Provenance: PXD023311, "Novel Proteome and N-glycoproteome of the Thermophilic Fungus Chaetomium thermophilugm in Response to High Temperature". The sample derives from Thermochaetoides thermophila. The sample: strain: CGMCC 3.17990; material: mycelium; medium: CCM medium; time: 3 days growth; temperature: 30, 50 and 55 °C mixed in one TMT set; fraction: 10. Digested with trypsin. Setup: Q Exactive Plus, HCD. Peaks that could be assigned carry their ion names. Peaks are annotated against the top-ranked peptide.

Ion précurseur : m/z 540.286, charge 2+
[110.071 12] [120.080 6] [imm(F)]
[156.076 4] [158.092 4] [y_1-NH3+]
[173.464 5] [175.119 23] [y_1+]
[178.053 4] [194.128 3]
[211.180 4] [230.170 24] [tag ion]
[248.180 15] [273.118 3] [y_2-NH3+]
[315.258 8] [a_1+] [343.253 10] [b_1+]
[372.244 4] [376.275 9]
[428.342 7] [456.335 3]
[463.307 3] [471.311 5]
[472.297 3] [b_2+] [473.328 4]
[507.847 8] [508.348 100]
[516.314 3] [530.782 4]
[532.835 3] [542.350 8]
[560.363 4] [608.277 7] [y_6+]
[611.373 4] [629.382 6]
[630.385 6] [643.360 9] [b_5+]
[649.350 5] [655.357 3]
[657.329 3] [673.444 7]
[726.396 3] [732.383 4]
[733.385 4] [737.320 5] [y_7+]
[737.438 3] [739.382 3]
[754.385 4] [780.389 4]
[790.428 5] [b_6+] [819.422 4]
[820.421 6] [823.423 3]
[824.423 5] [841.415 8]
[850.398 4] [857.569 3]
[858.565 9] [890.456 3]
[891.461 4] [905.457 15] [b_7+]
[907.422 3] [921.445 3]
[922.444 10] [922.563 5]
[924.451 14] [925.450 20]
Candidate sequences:
#1 (+229.16)-LEGGGFDR - 0.98
Chemical formula: C44[13C]4H75N12[15N]O15
Theoretical neutral mass: 1078.5610 Da
Backbone bonds with an ion: 5 of 7
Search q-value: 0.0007
Protein: Phosphatidate cytidylyltransferase, mitochondrial (CTHT_0036640, G0S7K5)
Species: Chaetomium thermophilum
Neutral mass: 1078.557 Da